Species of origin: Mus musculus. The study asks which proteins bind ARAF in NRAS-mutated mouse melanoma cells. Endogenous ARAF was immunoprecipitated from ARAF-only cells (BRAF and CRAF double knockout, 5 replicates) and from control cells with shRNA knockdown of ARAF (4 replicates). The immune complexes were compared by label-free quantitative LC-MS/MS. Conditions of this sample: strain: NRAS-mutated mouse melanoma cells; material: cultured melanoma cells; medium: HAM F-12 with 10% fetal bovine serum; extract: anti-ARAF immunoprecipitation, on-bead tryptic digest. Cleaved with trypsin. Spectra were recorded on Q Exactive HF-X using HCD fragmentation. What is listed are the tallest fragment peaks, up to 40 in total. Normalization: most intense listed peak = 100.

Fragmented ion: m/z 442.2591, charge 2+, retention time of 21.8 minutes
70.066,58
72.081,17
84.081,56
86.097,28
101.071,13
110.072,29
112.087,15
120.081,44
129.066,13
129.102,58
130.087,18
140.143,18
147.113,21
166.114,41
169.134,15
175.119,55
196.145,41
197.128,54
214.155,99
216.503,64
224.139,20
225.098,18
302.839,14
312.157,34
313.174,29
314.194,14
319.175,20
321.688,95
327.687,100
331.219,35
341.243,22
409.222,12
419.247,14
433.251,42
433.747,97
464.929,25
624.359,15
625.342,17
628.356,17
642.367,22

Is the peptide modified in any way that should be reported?
No, none.

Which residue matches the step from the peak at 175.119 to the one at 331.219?
The spacing of 156.100 matches arginine (R), whose residue mass is 156.101.

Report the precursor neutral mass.
By the relation M = (m/z − 1.00728) × 2, M is 882.504 Da.

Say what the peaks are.
y1 +R = 175.119, y2 +R = 331.219, y5 +PVD = 642.367, y5^2+ = 321.688, y2-NH3 = 314.194, y5-H2O = 624.359, y5-NH3 = 625.342, y5-NH3^2+ = 313.174, b2-H2O = 224.139, a1 = 101.071, a2 = 214.155, prec-H2O^2+ = 433.251, prec-NH3^2+ = 433.747, int. PV-CO = 169.134, int. PV = 197.128, int. PVD = 312.157, imm(P) = 70.066, imm(V) = 72.081, imm(L/I) = 86.097, imm(R-NH3) = 112.087

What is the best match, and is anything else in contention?
QLPVDRR
Chance of being right: 0.85

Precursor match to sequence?
Against the calculated m/z of 442.2591, the error is +0.1 ppm.